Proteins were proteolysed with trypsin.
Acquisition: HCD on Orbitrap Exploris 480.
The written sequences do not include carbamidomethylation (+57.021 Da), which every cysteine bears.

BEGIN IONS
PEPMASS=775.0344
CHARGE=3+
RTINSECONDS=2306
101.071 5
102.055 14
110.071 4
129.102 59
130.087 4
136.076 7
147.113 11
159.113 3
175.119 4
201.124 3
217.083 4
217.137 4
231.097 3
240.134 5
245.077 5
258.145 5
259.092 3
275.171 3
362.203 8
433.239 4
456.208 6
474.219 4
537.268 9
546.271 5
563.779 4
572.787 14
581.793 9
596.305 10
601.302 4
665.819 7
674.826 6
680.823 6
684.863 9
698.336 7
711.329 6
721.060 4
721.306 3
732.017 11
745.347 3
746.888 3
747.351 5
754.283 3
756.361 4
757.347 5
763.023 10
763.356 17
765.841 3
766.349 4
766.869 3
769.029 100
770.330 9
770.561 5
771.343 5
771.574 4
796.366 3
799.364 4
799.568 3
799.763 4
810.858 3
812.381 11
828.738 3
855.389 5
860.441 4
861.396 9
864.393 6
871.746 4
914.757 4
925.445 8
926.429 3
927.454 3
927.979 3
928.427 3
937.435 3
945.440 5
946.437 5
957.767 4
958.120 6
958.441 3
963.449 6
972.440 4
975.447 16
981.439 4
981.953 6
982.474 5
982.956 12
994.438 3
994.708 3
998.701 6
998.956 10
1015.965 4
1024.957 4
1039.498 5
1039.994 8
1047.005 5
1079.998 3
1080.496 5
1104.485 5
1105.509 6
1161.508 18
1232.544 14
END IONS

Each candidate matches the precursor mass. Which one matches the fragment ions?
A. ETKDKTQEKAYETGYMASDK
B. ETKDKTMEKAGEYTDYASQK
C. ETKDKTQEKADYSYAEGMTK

B
The matched b and y ions number 9 for A, 28 for B and 9 for C.

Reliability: confident, 99%
Annotation: 147.113 is y1; 275.171 is y2; 362.203 is y3; 433.239 is y4; 596.305 is y5; 711.329 is y6; 812.381 is y7; 975.447 is y8; 1104.485 is y9; 1161.508 is y10; 1232.544 is y11; 680.823 is y12 2+; 745.347 is y13 2+; 810.858 is y14 2+; 861.396 is y15 2+; 925.445 is y16 2+; 982.956 is y17 2+; 1047.005 is y18 2+; 698.336 is y18 3+; 732.017 is y19 3+; 231.097 is b2; 474.219 is b4; 963.449 is b8; 546.271 is b9 2+; 581.793 is b10 2+; 674.826 is b12 2+; 756.361 is b13 2+; 864.393 is b15 2+; 981.439 is b17 2+; 1024.957 is b18 2+; 129.102 is y1-H2O; 130.087 is y1-NH3; 258.145 is y2-NH3; 456.208 is b4-H2O; 945.440 is b8-H2O; 946.437 is b8-NH3; 537.268 is b9-H2O 2+; 572.787 is b10-H2O 2+; 601.302 is b11-H2O 2+; 665.819 is b12-H2O 2+; 747.351 is b13-H2O 2+; 855.389 is b15-H2O 2+; 972.440 is b17-H2O 2+; 1015.965 is b18-H2O 2+; 1079.998 is b19-H2O 2+; 1080.496 is b19-NH3 2+; 102.055 is a1; 769.029 is parent-H2O 3+; 217.083 is internal-TD; 101.071 is Q immonium; 136.076 is Y immonium